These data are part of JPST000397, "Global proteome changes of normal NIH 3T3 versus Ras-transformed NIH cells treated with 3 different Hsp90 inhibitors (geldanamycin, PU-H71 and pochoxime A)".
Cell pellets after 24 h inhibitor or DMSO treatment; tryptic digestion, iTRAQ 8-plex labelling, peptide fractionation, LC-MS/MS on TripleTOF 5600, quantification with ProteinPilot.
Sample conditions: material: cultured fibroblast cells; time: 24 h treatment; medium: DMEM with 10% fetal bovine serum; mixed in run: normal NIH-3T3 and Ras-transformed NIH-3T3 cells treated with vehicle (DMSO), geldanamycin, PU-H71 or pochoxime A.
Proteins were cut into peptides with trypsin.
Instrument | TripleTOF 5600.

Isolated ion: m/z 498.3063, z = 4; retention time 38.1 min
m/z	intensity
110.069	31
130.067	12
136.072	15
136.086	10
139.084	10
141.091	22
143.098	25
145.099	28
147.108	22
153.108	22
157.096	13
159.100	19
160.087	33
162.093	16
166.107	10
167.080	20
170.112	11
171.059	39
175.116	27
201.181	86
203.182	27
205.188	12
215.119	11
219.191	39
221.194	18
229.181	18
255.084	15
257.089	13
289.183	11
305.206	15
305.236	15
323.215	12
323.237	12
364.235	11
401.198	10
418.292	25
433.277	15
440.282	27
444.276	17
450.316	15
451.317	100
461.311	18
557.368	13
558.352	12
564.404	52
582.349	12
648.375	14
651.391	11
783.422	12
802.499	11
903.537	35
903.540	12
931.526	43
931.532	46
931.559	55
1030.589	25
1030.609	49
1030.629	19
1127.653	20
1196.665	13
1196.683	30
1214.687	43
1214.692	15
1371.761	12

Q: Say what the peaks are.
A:
451.317,y1 +K(+304.21)
564.404,y2 +L
461.311,b1 +(+304.21)-R
802.499,b4 +LPM
931.532,b5 +E
1030.609,b6 +V
1127.653,b7 +P
1214.687,b8 +S
651.391,y9-H2O++
557.368,b2-NH3
1196.683,b8-H2O
648.375,b9-H2O++
903.537,a5

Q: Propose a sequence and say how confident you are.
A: (+304.21)-RLPMEVPSVILK(+304.21) [90%]

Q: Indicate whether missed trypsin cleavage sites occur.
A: The missed-cleavage count is 1, with no cut after R1.

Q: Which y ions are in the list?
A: y1 and y2.